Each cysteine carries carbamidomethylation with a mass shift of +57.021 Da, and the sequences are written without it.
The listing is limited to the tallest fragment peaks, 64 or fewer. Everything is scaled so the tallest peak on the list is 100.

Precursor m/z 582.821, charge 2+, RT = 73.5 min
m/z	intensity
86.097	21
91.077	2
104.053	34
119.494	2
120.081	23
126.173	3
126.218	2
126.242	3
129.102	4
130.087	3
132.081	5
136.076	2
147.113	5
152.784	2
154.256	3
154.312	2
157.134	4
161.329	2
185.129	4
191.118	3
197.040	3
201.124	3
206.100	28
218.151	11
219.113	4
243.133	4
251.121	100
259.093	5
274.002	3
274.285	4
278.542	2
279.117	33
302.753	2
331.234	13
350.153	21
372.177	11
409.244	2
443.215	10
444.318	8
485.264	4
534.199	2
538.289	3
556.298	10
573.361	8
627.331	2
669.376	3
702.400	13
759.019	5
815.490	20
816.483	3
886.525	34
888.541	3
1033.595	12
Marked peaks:
| m/z | ion |
|---|---|
| 147.11 | y1 |
| 218.15 | y2 |
| 331.23 | y3 |
| 444.32 | y4 |
| 573.36 | y5 |
| 702.40 | y6 |
| 815.49 | y7 |
| 886.53 | y8 |
| 1033.60 | y9 |
| 279.12 | b2 |
| 350.15 | b3 |
| 129.10 | y1-18 |
| 130.09 | y1-17 |
| 201.12 | y2-17 |
| 251.12 | a2 |
| 157.13 | int(AL-28) |
| 185.13 | int(AL) |
| 191.12 | int(FA-28) |
| 219.11 | int(FA) |
| 243.13 | int(LE) |
| 259.09 | int(EE) |
| 372.18 | int(LEE) |
| 443.22 | int(ALEE) |
| 485.26 | int(LEEL) |
| 86.10 | imm. L/I |
| 104.05 | imm. M |
| 120.08 | imm. F |
Putative peptide: MFALEELLAK
How sure: very strong
Modified residues: none
Elemental formula: C54H89N11O15S
Monoisotopic mass: 1163.6260 Da
Bond coverage: 9 of 9
Protein match: GH07821p (mRpS22, Q9VAY9)
Location: 182-191
Species: Drosophila melanogaster
Residues the ladder does not order: none

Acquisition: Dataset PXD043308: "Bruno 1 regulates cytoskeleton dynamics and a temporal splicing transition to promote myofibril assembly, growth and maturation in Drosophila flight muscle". Species of origin: Drosophila melanogaster. Sample details: material: flight muscle. Digestion protease: trypsin. Tandem mass spectra were obtained on Q Exactive HF by means of HCD fragmentation.